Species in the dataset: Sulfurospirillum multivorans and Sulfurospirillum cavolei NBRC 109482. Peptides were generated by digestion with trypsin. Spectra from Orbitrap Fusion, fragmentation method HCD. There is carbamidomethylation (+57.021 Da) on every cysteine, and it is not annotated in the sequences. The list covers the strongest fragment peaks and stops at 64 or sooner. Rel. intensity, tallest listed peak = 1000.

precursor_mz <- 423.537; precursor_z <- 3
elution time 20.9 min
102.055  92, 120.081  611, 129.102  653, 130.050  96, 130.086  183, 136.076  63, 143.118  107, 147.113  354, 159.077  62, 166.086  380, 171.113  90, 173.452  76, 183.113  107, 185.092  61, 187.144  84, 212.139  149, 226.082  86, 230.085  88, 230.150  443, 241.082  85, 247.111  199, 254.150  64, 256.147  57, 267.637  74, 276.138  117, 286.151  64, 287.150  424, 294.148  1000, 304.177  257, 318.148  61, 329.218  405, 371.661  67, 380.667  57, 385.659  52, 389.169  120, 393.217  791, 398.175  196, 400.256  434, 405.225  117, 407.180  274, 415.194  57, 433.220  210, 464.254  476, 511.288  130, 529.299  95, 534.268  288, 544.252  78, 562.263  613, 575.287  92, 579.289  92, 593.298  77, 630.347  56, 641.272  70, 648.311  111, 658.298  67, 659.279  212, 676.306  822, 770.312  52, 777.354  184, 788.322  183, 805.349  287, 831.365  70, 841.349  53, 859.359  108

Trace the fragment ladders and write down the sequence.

Taking the precursor at m/z 423.537 with its charge of 3+, we get a neutral mass of 1267.589 Da.

Here is the y series, read from the C-terminus and starting from water plus a proton (19.018):
y1 147.113: +128.095 = K
y2 294.148: +147.035 = M(+15.99)
y3 393.217: +99.069 = V
y4 464.254: +71.037 = A
y5 593.298: +129.044 = E
Step from the final y ion to the whole peptide (MH+): 675.30 = a gap, left open

The b series is read from the N-terminus and starts from a proton (1.007):
b2 304.177: +303.170 = a mass that would fit F + R
b3 433.220: +129.043 = E
b4 562.263: +129.043 = E
b5 676.306: +114.043 = N
b6 805.349: +129.043 = E

These singly charged ions give only part of the sequence: <303.170>EENEAVM(+15.99)K.

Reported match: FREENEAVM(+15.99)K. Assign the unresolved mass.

The gap of 303.170 is FR, calculated 303.170.
Whole peptide: calculated 1267.587 Da, measured 1267.589.

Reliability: almost certain
Identified fragments: 294.148 y2, 676.306 b5, 393.217 y3, 129.102 y1-H2O, 562.263 b4, 120.081 immonium F, 464.254 y4, 230.150 y2-CH4SO, 400.256 y4-CH4SO, 287.150 b2-NH3, 329.218 y3-CH4SO, 147.113 y1, 534.268 a4, 805.349 b6, 304.177 b2, 659.279 b5-NH3, 433.220 b3, 247.111 int(VM(+15.99)), 777.354 a6, 130.086 y1-NH3, 788.322 b6-NH3, 276.138 y2-H2O, 405.225 a3, 648.311 a5, 859.359 b7-NH3, 143.118 int(AV-CO), 529.299 y5-CH4SO, 102.055 immonium E, 575.287 y5-H2O, 171.113 int(AV), 544.252 b4-H2O, 593.298 y5, 658.298 b5-H2O, 286.151 int(RE), 318.148 int(AVM(+15.99)), 415.194 int(REE)